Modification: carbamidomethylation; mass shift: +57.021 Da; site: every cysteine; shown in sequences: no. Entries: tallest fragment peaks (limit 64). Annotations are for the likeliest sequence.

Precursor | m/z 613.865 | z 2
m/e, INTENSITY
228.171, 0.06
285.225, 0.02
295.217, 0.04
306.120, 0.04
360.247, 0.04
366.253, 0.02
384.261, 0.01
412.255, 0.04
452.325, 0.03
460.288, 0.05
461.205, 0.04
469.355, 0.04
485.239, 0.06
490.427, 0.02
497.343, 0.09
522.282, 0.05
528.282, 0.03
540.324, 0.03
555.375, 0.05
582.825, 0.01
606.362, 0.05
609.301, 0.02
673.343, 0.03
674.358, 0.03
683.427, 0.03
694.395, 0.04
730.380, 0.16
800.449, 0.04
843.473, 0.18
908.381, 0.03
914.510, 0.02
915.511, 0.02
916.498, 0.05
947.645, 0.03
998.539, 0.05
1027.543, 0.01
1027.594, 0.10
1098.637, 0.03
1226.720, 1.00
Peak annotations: y7 = 730.38, y8 = 843.47, y9 = 914.51, y10 = 1027.59, y11 = 1098.64, b4 = 384.26, b5 = 497.34, b3-18 = 295.22, b4-18 = 366.25, a3 = 285.23, a5 = 469.36, prec = 1226.72
Proposed sequence: KALAIGANEAIR [good]
Cleavages seen: 5 of 11 | Observed mass: 1225.715 Da

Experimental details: The analysed material came from Flavobacterium johnsoniae. The sample: medium: CYE medium. Proteolysis: trypsin. MS used: timsTOF Pro.